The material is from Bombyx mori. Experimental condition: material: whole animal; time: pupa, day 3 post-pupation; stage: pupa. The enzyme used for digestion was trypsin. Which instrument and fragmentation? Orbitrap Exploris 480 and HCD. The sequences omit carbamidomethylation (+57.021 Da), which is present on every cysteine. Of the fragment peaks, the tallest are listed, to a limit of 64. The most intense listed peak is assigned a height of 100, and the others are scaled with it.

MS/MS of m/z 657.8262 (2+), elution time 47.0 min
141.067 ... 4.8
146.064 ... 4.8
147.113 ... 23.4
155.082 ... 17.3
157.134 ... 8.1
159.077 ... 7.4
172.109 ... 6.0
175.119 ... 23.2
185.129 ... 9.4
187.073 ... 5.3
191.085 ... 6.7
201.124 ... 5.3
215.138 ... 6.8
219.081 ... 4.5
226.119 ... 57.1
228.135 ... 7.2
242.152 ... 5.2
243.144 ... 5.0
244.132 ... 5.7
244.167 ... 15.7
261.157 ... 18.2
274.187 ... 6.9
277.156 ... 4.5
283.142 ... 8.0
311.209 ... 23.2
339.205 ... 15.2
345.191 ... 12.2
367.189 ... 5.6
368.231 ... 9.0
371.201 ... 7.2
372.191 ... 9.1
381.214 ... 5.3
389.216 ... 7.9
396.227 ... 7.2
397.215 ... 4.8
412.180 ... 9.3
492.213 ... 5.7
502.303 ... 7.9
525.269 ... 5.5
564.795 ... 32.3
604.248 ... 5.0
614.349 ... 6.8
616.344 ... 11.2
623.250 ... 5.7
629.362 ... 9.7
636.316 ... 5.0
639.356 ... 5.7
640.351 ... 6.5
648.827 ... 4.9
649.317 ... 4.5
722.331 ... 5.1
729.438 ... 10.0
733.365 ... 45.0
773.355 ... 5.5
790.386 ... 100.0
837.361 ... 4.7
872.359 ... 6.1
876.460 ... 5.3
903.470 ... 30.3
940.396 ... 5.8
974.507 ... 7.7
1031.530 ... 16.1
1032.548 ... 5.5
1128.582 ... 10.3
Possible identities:
1) GEPGAIGPAGYP[Oxidation]GR, favoured
Fragment annotation: 155.08: int. PG, 157.13: int. AI-CO, 159.08: a2, 175.12: y1, 185.13: int. AI, 187.07: b2, 226.12: int. PGA, 242.15: int. GAI, 283.14: int. GPAG, 339.21: int. PGAI, 345.19: y3, 367.19: y7^2+, 396.23: int. PGAIG, 412.18: b5, 525.27: b6, 564.80: y12^2+, 636.32: y6, 648.83: precursor-H2O^2+, 649.32: precursor-NH3^2+, 733.37: y7, 773.36: y8-NH3, 790.39: y8, 903.47: y9, 974.51: y10, 1031.53: y11, 1128.58: y12